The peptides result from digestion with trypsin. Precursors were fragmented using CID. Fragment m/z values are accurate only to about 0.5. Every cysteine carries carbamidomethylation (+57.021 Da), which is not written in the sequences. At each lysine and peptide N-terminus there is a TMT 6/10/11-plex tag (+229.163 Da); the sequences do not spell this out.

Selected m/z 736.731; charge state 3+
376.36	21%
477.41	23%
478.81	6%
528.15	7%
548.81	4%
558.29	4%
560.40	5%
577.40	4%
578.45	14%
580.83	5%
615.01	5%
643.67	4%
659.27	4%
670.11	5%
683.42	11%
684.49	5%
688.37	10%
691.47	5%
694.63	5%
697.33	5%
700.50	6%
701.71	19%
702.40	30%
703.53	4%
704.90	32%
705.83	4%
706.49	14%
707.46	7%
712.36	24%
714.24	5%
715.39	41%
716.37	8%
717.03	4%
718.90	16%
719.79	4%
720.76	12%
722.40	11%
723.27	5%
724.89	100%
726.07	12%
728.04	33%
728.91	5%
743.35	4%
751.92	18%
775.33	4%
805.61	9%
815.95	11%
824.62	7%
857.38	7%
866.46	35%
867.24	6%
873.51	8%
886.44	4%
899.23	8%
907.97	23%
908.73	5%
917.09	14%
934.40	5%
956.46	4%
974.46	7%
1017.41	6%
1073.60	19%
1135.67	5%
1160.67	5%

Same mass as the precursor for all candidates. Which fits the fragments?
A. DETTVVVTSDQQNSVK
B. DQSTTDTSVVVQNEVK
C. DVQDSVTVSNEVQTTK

Answer C: DVQDSVTVSNEVQTTK. Matches among the b and y ions: 3 for A, 4 for B and 11 for C.

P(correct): 0.99
Interpreted peaks: [(376.36, "y1"), (477.41, "y2"), (578.45, "y3"), (706.49, "y4"), (805.61, "y5"), (1135.67, "y8"), (873.51, "b6"), (1073.60, "b8"), (1160.67, "b9"), (580.83, "b9^2"), (702.40, "b11^2"), (751.92, "b12^2"), (815.95, "b13^2"), (866.46, "b14^2"), (917.09, "b15^2"), (560.40, "y3-H2O"), (907.97, "b15-H2O^2"), (707.46, "y4 13C")]